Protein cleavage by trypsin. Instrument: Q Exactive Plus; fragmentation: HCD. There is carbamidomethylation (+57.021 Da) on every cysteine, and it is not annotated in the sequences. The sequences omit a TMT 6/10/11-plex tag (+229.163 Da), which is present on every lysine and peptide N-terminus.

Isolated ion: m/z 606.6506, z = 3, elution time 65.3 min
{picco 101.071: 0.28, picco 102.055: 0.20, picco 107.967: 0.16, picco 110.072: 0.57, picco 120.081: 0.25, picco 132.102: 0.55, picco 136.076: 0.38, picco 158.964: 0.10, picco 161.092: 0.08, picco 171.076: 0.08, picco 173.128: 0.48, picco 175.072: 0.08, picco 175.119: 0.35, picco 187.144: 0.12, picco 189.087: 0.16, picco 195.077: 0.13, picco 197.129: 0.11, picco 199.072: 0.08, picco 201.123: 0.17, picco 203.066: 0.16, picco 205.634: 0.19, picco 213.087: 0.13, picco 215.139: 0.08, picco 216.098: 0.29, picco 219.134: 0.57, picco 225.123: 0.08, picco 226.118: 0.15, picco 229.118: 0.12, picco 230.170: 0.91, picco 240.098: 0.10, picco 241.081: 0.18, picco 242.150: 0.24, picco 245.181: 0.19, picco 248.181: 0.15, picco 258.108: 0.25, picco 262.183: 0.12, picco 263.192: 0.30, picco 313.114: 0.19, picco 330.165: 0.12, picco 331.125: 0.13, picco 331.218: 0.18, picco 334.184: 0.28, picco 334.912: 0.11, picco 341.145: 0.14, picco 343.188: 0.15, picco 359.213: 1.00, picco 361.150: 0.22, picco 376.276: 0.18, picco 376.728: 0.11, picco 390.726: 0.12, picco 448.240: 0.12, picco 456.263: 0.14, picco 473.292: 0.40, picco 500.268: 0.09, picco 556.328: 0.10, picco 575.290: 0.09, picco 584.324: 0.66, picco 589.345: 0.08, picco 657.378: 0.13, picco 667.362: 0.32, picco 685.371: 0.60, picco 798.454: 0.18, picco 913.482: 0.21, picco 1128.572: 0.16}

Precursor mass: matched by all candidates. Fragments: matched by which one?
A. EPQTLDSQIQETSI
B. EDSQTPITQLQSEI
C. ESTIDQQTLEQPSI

A: EPQTLDSQIQETSI.

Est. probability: 0.90
Fragment ions:
m/z 101.071: imm(Q)
m/z 102.055: imm(E)
m/z 132.102: y1
m/z 201.123: y2-H2O
m/z 219.134: y2
m/z 230.170: whole tag
m/z 313.114: internal-DSQ-H2O
m/z 330.165: internal-TLD
m/z 331.125: internal-DSQ
m/z 331.218: a1
m/z 359.213: b1
m/z 456.263: b2
m/z 556.328: a3
m/z 584.324: b3
m/z 657.378: a4
m/z 667.362: b4-H2O
m/z 685.371: b4
m/z 798.454: b5
m/z 913.482: b6
m/z 1128.572: b8